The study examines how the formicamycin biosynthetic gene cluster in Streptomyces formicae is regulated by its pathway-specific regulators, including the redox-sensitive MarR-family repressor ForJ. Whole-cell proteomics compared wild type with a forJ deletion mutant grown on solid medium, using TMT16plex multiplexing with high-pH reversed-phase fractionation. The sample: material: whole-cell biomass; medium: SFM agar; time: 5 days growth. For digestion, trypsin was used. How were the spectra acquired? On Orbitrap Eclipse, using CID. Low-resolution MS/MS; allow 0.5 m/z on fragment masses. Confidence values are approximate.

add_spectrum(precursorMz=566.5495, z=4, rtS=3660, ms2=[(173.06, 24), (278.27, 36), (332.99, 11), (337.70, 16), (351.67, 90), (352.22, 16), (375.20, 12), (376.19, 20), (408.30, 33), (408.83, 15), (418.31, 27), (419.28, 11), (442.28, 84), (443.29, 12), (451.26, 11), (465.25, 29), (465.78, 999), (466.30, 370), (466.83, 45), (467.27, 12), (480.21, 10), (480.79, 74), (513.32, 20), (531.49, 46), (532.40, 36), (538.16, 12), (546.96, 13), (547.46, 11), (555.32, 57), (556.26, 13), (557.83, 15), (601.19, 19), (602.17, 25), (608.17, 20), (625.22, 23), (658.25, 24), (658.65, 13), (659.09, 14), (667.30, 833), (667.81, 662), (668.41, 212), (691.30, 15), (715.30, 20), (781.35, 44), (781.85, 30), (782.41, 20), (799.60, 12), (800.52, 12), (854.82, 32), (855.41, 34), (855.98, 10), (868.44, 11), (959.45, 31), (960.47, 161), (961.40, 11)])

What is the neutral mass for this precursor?
Result 2262.169 Da; calc: (m/z − 1.00728) × 4.

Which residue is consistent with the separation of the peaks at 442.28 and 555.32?
The residue matching the gap of 113.04 is leucine or isoleucine (L/I), residue mass 113.08.

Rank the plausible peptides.
(+304.21)-HIFIDPRPDAATSYAER, 99%

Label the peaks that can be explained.
278.27,b2²⁺
351.67,b3²⁺
408.30,b4²⁺
442.28,b1
443.29,b1 isotope
465.78,b5²⁺
555.32,b2
556.26,b2 isotope
625.22,y5
667.30,y12²⁺
781.35,y14²⁺

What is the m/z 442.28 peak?
Identity of m/z 442.28: b1 - the first residue (H), charge 1+.